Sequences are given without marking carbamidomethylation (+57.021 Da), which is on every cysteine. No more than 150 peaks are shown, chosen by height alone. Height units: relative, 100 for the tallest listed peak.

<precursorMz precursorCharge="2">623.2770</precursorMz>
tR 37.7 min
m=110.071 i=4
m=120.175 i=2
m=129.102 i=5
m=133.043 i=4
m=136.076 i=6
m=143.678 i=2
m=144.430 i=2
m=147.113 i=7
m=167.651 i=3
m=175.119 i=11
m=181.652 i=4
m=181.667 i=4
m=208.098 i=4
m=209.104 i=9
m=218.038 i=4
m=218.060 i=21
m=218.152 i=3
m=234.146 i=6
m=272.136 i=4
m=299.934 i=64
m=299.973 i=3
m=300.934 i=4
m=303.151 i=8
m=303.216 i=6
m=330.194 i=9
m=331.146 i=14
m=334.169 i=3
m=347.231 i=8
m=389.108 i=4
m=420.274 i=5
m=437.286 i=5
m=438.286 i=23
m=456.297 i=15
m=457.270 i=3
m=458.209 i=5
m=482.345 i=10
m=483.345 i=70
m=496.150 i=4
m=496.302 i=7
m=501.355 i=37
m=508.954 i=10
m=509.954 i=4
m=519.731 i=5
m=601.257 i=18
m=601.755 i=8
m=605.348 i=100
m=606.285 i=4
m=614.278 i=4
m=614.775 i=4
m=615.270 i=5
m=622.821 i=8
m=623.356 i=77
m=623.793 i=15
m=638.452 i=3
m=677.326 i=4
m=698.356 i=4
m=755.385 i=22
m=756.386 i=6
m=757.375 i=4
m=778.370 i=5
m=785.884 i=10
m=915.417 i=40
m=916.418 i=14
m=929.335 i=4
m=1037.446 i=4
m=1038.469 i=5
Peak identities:
y1 +R 175.119
y4 +LHA 496.302
y6 +SD 698.356
y7 +G 755.385
y8 +C 915.417
y8(2+) 458.209
b2 +CG 218.060
b3 +I 331.146
a1 133.043
a3 303.151
p-18(2+) 614.278
immonium H 110.071
p-18(2+) iso1 614.775
y7 iso1 756.386
y8 iso1 916.418
Candidate: CGICGSDLHAR - 0.99
Matched intensity: 21%; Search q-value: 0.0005; Protein: Possible dehydrogenase (Rv3726, O69693); Protein positions: 33-43; Organism: Mycobacterium tuberculosis; Precursor neutral mass: 1244.539 Da; Residues the ladder does not order: C1-G2, S6-D7, L8-A10

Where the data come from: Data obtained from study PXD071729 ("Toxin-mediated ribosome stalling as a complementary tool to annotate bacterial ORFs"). This sample is of Mycobacterium tuberculosis H37Rv origin. Enzymatic digestion was performed using trypsin. Acquired on Orbitrap Eclipse.